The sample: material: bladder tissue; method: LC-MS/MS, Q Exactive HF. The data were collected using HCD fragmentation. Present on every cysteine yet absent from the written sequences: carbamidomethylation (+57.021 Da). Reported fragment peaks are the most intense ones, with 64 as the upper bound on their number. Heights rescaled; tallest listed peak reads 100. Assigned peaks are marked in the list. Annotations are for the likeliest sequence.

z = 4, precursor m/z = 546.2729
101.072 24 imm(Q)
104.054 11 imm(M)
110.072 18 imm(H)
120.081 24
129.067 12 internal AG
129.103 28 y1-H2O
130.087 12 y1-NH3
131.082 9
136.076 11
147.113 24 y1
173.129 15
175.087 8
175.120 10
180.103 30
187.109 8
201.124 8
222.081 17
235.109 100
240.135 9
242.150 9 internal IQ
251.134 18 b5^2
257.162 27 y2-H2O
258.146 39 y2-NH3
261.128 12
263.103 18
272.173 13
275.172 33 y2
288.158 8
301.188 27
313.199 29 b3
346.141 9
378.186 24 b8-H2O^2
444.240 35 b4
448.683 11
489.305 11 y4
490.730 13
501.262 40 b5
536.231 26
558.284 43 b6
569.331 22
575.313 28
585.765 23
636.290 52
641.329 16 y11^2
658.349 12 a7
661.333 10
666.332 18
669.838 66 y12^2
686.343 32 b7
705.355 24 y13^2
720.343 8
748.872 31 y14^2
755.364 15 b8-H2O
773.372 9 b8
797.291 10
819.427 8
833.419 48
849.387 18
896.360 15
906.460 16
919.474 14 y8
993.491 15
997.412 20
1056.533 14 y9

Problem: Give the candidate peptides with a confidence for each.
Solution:
* RGVMGGQSAGPQHTEAETIQK: 99%

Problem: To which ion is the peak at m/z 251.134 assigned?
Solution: The peak at m/z 251.134 is b5^2: the first 5 residues (RGVMG), charge 2+.

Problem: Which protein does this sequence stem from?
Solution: General vesicular transport factor p115 (USO1, O60763), residues 5 to 25.